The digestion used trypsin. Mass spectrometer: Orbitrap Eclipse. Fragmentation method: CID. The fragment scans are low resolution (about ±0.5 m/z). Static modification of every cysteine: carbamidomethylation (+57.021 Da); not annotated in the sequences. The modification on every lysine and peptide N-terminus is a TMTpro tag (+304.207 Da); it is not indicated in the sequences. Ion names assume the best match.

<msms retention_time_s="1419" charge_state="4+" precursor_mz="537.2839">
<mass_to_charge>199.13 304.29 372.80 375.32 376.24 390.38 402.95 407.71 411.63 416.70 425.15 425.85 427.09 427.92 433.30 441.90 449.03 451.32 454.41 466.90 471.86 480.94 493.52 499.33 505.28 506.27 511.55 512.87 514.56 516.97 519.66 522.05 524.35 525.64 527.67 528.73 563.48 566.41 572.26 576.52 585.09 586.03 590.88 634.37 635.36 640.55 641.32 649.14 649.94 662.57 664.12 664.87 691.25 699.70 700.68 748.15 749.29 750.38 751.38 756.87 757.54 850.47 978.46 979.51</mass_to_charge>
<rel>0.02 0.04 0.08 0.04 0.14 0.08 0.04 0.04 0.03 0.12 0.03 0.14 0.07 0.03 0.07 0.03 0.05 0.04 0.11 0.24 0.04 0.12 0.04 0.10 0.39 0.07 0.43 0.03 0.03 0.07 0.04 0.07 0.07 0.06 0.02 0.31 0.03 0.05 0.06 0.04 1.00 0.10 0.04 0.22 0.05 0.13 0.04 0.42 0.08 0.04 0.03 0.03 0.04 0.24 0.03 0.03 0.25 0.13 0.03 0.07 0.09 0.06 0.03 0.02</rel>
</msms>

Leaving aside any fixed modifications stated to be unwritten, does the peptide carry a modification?
No, nothing to report.

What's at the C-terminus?
It is lysine (K).

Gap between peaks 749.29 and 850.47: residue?
Subtraction gives 101.18, which matches the residue mass of threonine (T) (101.05).

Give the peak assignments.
[(451.32, "y1 +K"), (372.80, "y3++ +HR"), (454.41, "y4++ +Y"), (511.55, "y5++ +N"), (585.09, "y6++ +F"), (390.38, "y6+++"), (649.14, "y7++ +Q"), (699.70, "y8++ +T"), (466.90, "y8+++"), (756.87, "y9++ +D"), (376.24, "b1 +A"), (505.28, "b2 +E"), (634.37, "b3 +E"), (749.29, "b4 +D"), (850.47, "b5 +T"), (425.85, "b5++"), (978.46, "b6 +Q"), (480.94, "b6-H2O++"), (506.27, "b2 13C"), (635.36, "b3 13C"), (750.38, "b4 13C"), (979.51, "b6 13C")]

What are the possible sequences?
1. AEEDTQFNYHRK | 99%

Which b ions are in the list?
b1, b2, b3, b4, b5 and b6.